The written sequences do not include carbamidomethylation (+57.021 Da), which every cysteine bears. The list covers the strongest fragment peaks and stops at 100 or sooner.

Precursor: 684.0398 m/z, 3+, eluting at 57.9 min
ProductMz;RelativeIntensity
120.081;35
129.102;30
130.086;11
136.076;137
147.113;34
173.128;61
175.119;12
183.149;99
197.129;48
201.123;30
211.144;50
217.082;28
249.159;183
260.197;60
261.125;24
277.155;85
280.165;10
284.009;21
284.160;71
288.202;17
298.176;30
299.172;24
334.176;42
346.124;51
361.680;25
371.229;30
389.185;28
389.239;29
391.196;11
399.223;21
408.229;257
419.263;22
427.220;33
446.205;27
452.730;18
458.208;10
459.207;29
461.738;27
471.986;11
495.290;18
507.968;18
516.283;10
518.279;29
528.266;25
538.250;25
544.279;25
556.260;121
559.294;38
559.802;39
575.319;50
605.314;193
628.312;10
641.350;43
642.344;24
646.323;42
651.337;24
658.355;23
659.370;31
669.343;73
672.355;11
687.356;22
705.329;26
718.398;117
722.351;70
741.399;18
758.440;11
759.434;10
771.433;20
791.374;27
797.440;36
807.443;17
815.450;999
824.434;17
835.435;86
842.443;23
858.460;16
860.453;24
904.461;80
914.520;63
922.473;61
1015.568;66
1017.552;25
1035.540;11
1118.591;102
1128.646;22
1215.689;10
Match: YLGLQM[+15.9949]LSLTVPLSEELK
Reliability: firm
Elemental formula: C93H156N20O29S; Calculated monoisotopic mass: 2049.1068 Da; Precursor mass error: -4.5 ppm; Species: Homo sapiens; Order not fixed by the main ion series: Y1-L2, L4-Q5
Annotated peaks: y1-H2O = 129.10 | y1-NH3 = 130.09 | immonium Y = 136.08 | y1 = 147.11 | LS-CO internal = 173.13 | PL-CO internal = 183.15 | VP internal = 197.13 | LS internal = 201.12 | PL internal = 211.14 | SE internal = 217.08 | a2 = 249.16 | y2 = 260.20 | M[+15.9949]L internal = 261.13 | b2 = 277.16 | TVP-H2O internal = 280.17 | TVP internal = 298.18 | GLQ internal = 299.17 | b3 = 334.18 | SEE internal = 346.12 | y3-H2O = 371.23 | LQM[+15.9949] internal = 389.19 | y3 = 389.24 | y7-H2O^2 = 399.22 | y7^2 = 408.23 | PLSE internal = 427.22 | GLQM[+15.9949] internal = 446.21 | LSEE internal = 459.21 | y4 = 518.28 | PLSEE internal = 556.26 | b5 = 575.32 | y5 = 605.31 | b6-CH4SO = 658.36 | PLSEEL internal = 669.34 | b6-NH3 = 705.33 | y6 = 718.40 | b6 = 722.35 | y7-H2O = 797.44 | a7 = 807.44 | y7 = 815.45 | b7 = 835.44 | b8-H2O = 904.46 | y8 = 914.52 | b8 = 922.47 | y9 = 1015.57 | b9-H2O = 1017.55 | b10-H2O = 1118.59 | y10 = 1128.65 | y11 = 1215.69

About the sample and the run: The material is from Homo sapiens. Peptides were generated by digestion with trypsin. Fragmentation method: HCD.